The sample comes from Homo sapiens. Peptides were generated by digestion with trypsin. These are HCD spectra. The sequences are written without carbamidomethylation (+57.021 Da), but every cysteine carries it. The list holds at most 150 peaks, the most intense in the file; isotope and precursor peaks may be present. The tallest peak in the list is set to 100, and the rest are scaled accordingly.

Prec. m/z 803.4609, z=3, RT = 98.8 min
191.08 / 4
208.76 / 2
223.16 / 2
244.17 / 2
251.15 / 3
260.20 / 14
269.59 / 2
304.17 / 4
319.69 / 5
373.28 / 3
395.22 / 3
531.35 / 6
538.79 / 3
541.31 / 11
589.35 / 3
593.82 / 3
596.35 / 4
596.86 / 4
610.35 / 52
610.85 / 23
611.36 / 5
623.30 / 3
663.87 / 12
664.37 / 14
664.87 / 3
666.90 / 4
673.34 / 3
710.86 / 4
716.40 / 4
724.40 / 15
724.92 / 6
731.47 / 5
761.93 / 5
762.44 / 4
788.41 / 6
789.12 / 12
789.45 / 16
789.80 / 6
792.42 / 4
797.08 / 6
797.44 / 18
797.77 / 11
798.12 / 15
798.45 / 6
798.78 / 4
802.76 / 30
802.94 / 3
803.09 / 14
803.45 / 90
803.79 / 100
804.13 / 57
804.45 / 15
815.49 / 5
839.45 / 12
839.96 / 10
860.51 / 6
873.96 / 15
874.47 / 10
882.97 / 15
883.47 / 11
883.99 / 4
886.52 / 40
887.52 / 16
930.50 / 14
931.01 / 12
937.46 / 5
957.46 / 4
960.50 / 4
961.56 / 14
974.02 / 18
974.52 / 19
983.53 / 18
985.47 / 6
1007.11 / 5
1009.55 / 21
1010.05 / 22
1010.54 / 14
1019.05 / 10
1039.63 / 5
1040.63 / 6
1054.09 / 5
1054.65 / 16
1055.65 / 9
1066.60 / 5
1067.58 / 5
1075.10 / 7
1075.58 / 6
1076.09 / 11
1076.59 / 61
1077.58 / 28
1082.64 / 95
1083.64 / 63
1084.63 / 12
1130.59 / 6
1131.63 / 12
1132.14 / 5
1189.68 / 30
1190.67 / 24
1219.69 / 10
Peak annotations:
ion	m/z
y2 +IK	260.20
y3 +L	373.28
y5 +SA	531.35
y7 +SI	731.47
y8 +E	860.51
y9 +T	961.56
y10 +D	1076.59
y10(2+)	538.79
y11 +I	1189.68
y12(2+) +H	663.87
y14(2+) +PV	761.93
y15(2+) +A	797.44
b1 +[Carbamyl]-F	191.08
b2 +L	304.17
b6	815.49
b7 +A	886.52
b9 +PV	1082.64
b10 +H	1219.69
b10(2+)	610.35
b11(2+) +I	666.90
b12(2+) +D	724.40
b14(2+) +TE	839.45
b15(2+) +S	882.97
b19(2+)	1075.10
b20(2+) +I	1131.63
b15-H2O(2+)	873.96
b16-H2O(2+)	930.50
b16-NH3(2+)	931.01
b17-H2O(2+)	974.02
b18-H2O(2+)	1009.55
a9	1054.65
p(3+)	803.45
HI-CO internal	223.16
HI internal	251.15
b10(2+)+i	610.85
b10(2+)+2i	611.36
y12(2+)+i	664.37
y12(2+)+2i	664.87
p(3+)+i	803.79
p(3+)+2i	804.13
b15(2+)+i	883.47
b7+i	887.52
b17-H2O(2+)+i	974.52
b18-H2O(2+)+i	1010.05
a9+i	1055.65
y10+i	1077.58
b9+i	1083.64
b9+2i	1084.63
b20(2+)+i	1132.14
Matches:
* [Carbamyl]-FLLERIAPVHIDTESISALIK	0.99
Molecular formula: C110H182N28O32
Share of listed intensity explained: 73%
Bonds covered: 15 of 20
From protein: Sister chromatid cohesion protein PDS5 homolog B (PDS5B, Q9NTI5)
Order not shown by the fragments: L3-I6, P8-V9, S17-A18